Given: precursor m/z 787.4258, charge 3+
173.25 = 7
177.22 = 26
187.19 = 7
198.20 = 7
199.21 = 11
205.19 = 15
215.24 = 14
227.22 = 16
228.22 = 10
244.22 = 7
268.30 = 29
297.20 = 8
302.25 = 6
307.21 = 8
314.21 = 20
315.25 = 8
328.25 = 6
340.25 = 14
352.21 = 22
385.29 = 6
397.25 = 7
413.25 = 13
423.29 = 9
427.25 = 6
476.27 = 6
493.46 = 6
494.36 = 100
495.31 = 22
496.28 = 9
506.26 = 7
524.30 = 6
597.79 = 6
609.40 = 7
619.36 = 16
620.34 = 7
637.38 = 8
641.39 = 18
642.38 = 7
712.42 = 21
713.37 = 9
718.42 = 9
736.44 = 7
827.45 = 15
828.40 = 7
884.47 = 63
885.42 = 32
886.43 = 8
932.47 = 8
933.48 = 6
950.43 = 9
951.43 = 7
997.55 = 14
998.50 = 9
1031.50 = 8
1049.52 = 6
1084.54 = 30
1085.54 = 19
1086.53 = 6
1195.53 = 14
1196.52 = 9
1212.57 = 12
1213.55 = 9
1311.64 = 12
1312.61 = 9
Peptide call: GFFATLVDVVVQSLGDAFPELK[+8.0142]
Match probability: 99%
Modified residues: a heavy SILAC label on K22; Mass error: +0.0 ppm; Cleavages seen: 18 of 21; Protein: Alanine--tRNA ligase, cytoplasmic (AARS1, P49588); Precursor neutral mass: 2359.256 Da; Stretches of unproven order: G1-F2, D8-V9, L21-K22
Labelled peaks: b2-H2O (187.19), y3^2+ (199.21), b2 (205.19), y2 (268.30), b3 (352.21), y3 (397.25), b4 (423.29), y4-H2O (476.27), y4 (494.36), y4 13C (495.31), b5-H2O (506.26), b5 (524.30), y11-H2O^2+ (597.79), a6 (609.40), b6-H2O (619.36), b6-H2O 13C (620.34), b6 (637.38), y5 (641.39), y5 13C (642.38), y6 (712.42), y6 13C (713.37), b7-H2O (718.42), b7 (736.44), y7 (827.45), y7 13C (828.40), y8 (884.47), y8 13C (885.42), b9-H2O (932.47), b9 (950.43), b9 13C (951.43), y9 (997.55), y9 13C (998.50), b10-H2O (1031.50), b10 (1049.52), y10 (1084.54), y10 13C (1085.54), y11 (1212.57), y11 13C (1213.55), y12 (1311.64), y12 13C (1312.61)

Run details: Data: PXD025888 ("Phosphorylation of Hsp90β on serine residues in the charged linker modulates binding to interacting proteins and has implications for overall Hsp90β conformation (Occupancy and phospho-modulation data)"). Species of origin: Homo sapiens. Acquired on Orbitrap Fusion. Fragment masses are of low resolution, good to about 0.5 m/z.